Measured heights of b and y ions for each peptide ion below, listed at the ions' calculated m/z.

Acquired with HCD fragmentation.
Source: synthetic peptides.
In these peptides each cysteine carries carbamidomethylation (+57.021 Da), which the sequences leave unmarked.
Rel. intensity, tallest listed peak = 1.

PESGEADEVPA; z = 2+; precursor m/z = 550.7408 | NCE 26
187.108/1.000 y2
227.103/0.015 b2
286.176/0.022 y3
500.199/0.065 b5
571.236/0.060 b6
686.263/0.090 b7
815.305/0.241 b8
914.374/0.333 b9

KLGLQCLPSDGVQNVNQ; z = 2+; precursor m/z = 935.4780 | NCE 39
147.076/0.990 y1
242.186/0.103 b2
261.119/1.000 y2
299.208/0.118 b3
360.188/0.042 y3
412.292/0.173 b4
474.231/0.055 y4
540.350/0.272 b5
700.381/0.396 b6
813.465/0.938 b7
997.550/0.120 b9
1112.577/0.122 b10
1169.598/0.228 b11
1170.575/0.075 y11
1268.667/0.146 b12

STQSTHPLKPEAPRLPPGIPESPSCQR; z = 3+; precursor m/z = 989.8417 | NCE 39
175.119/0.245 y1
189.087/0.048 b2
303.178/0.048 y2
317.146/0.113 b3
404.178/0.056 b4
463.208/0.038 y3
614.293/0.247 y11²⁺
642.284/0.156 b6
647.293/0.100 y5
662.819/0.116 y12²⁺
734.325/0.292 y6
845.938/0.125 y15²⁺
852.421/0.052 b8
881.457/0.323 y16²⁺
960.420/0.297 y8
980.516/0.044 b9
994.505/0.684 y18²⁺
1004.552/0.057 b19²⁺
1058.552/0.166 y19²⁺
1115.094/0.080 y20²⁺
1163.620/1.000 y21²⁺
1227.579/0.119 y11
1232.150/0.111 y22²⁺
1324.631/0.362 y12
1326.190/0.047 y24²⁺
1437.715/0.087 y13

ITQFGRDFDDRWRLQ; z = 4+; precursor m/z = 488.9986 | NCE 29
147.076/0.016 y1
215.139/0.032 b2
260.160/0.003 y2
343.198/0.007 b3
379.725/0.050 y5²⁺
437.238/0.362 y6²⁺
488.576/0.010 y11³⁺
537.599/0.072 y12³⁺
565.278/0.007 b13³⁺
568.286/0.057 y8²⁺
580.285/0.313 y13³⁺
602.341/0.009 y4
613.968/1.000 y14³⁺
625.799/0.005 y9²⁺

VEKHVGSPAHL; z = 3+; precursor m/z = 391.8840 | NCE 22
132.102/0.064 y1
219.129/0.052 y4²⁺
229.118/0.154 b2
247.640/0.048 b4²⁺
262.645/0.013 y5²⁺
269.161/0.126 y2
297.174/0.131 b5²⁺
325.685/0.059 b6²⁺
340.198/0.023 y3
340.690/0.070 y7²⁺
357.213/0.021 b3
369.201/0.081 b7²⁺
409.219/0.300 y8²⁺
417.727/0.016 b8²⁺
437.251/0.218 y4
453.246/0.314 b9²⁺
473.267/0.547 y9²⁺
494.272/0.196 b4
521.775/0.245 b10²⁺
524.283/0.131 y5
537.788/1.000 y10²⁺
581.304/0.406 y6
593.341/0.015 b5
650.362/0.008 b6
680.373/0.113 y7
737.394/0.017 b7
817.432/0.054 y8
905.484/0.022 b9

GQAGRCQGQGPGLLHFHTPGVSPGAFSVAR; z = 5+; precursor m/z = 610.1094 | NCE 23
173.116/0.003 y3²⁺
175.119/0.017 y1
186.087/0.233 b2
216.632/0.017 y4²⁺
246.156/0.053 y2
257.124/0.047 b3
290.166/0.129 y5²⁺
314.146/0.004 b4
315.642/0.002 b6²⁺
325.685/0.017 y6²⁺
345.224/0.108 y3
379.672/0.010 b7²⁺
402.722/1.000 y8²⁺
408.182/0.016 b8²⁺
432.257/0.354 y4
446.238/0.203 y9²⁺
470.247/0.003 b5
472.212/0.027 b9²⁺
500.723/0.013 b10²⁺
549.249/0.004 b11²⁺
556.286/0.005 y16³⁺
572.809/0.035 y12²⁺
577.760/0.003 b12²⁺
579.325/0.232 y5
601.294/0.016 b17³⁺
623.333/0.009 y13²⁺
630.278/0.003 b6
634.302/0.013 b13²⁺
634.976/0.014 b18³⁺
650.362/0.058 y6
667.327/0.004 b19³⁺
683.034/0.013 y20³⁺
686.334/0.048 b20³⁺
690.844/0.007 b14²⁺
702.041/0.024 y21³⁺
707.383/0.145 y7
719.357/0.109 b21³⁺
748.368/0.220 b22³⁺
758.336/0.009 b7
759.373/0.018 b15²⁺
763.734/0.012 y23³⁺
799.726/0.114 b24³⁺
804.436/0.134 y8
815.358/0.006 b8
823.405/0.119 b25³⁺
833.926/0.004 y16²⁺
872.428/0.005 b26³⁺
890.468/0.004 y17²⁺
891.468/0.019 y9
901.437/0.012 b17²⁺
901.438/0.012 b27³⁺
951.961/0.028 b18²⁺
1000.438/0.005 b10
1028.998/0.004 b20²⁺
1078.532/0.011 b21²⁺
1122.048/0.010 b22²⁺

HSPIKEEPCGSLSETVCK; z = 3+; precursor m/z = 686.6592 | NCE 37
147.113/0.192 y1
225.098/1.000 b2
307.143/0.725 y2
406.212/0.181 y3
435.235/0.138 b4
507.260/0.152 y4
619.281/0.151 y11²⁺
636.302/0.121 y5
668.322/0.052 b12²⁺
711.838/0.043 b13²⁺
723.334/0.258 y6
812.371/0.129 y14²⁺
821.415/0.106 b7
836.418/0.102 y7
917.440/0.045 y16²⁺
923.450/0.043 y8
980.472/0.262 y9
1140.502/0.129 y10
1237.555/0.316 y11
1495.640/0.044 y13

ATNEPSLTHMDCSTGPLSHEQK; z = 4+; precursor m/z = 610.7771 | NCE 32
147.113/0.312 y1
173.092/0.934 b2
271.140/0.060 y4²⁺
275.171/0.339 y2
287.135/0.352 b3
314.656/0.088 y5²⁺
404.214/0.217 y3
416.178/0.280 b4
419.725/0.861 y7²⁺
448.235/0.770 y8²⁺
498.759/0.205 y9²⁺
541.273/0.564 y4
542.275/0.206 y10²⁺
542.905/0.072 y14³⁺
576.587/0.103 y15³⁺
599.264/0.026 b11²⁺
614.282/0.109 y16³⁺
622.290/0.161 y11²⁺
628.305/0.990 y5
643.293/0.143 y17³⁺
675.644/1.000 y18³⁺
679.804/0.138 y12²⁺
722.646/0.033 b20³⁺
741.389/0.377 y6
745.324/0.251 y13²⁺
813.854/0.322 y14²⁺
838.442/0.994 y7
895.463/0.843 y8
920.919/0.102 y16²⁺
964.435/0.286 y17²⁺
996.511/0.305 y9
1012.962/0.701 y18²⁺
1083.543/0.150 y10
1243.574/0.097 y11
1358.600/0.109 y12
1489.641/0.062 y13

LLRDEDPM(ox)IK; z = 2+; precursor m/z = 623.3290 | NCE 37
147.113/0.178 y1
227.175/0.020 b2
260.197/0.098 y2
371.690/0.039 b6²⁺
383.277/0.031 b3
407.232/0.025 y3
420.217/0.051 b7²⁺
493.734/0.018 b8²⁺
498.303/0.030 b4
504.285/0.233 y4
627.346/0.063 b5
742.373/1.000 b6
839.426/0.056 b7
863.382/0.011 y7
986.461/0.073 b8

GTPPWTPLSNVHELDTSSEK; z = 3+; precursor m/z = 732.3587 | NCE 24
147.113/0.054 y1
159.076/0.180 b2
256.129/0.069 b3
523.243/0.156 y9²⁺
551.267/0.123 y5
572.778/0.096 y10²⁺
640.309/0.108 b6
778.384/0.513 y14²⁺
779.378/0.291 y7
828.907/0.336 y15²⁺
908.421/0.218 y8
921.947/0.164 y16²⁺
970.473/1.000 y17²⁺
1019.000/0.581 y18²⁺
1045.480/0.113 y9
1555.760/0.058 y14

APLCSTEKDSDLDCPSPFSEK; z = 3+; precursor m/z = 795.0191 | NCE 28
147.113/0.067 y1
169.097/0.307 b2
276.155/0.051 y2
282.181/0.130 b3
363.187/0.171 y3
396.200/0.136 y7²⁺
442.212/0.068 b4
476.216/0.152 y8²⁺
501.732/0.034 b9²⁺
510.256/0.044 y4
545.248/0.068 b10²⁺
602.761/0.182 b11²⁺
607.309/0.458 y5
630.292/0.026 b6
659.303/0.078 b12²⁺
694.341/0.160 y6
716.817/0.243 b13²⁺
759.334/0.093 b7
791.393/1.000 y7
796.832/0.100 b14²⁺
812.862/0.042 y14²⁺
877.383/0.027 y15²⁺
887.429/0.024 b8
888.874/0.022 b16²⁺
927.907/0.038 y16²⁺
951.424/0.374 y8
971.423/0.176 y17²⁺
1002.456/0.041 b9
1010.935/0.018 b18²⁺
1051.438/0.334 y18²⁺
1066.451/0.357 y9
1089.488/0.023 b10
1107.980/0.256 y19²⁺
1156.506/0.040 y20²⁺
1179.535/0.119 y10
1204.515/0.095 b11
1294.562/0.052 y11
1317.599/0.029 b12
1381.594/0.058 y12
1432.626/0.089 b13
1496.621/0.068 y13
1592.657/0.036 b14

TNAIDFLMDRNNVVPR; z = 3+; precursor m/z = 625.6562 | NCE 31
175.119/0.063 y1
216.098/0.352 b2
272.172/0.043 y2
287.135/0.246 b3
400.219/0.013 b4
427.751/0.109 y7²⁺
485.265/0.017 y8²⁺
550.785/0.092 y9²⁺
607.327/0.152 y10²⁺
680.861/0.369 y11²⁺
738.375/1.000 y12²⁺
794.917/0.421 y13²⁺
830.435/0.558 y14²⁺
887.457/0.072 y15²⁺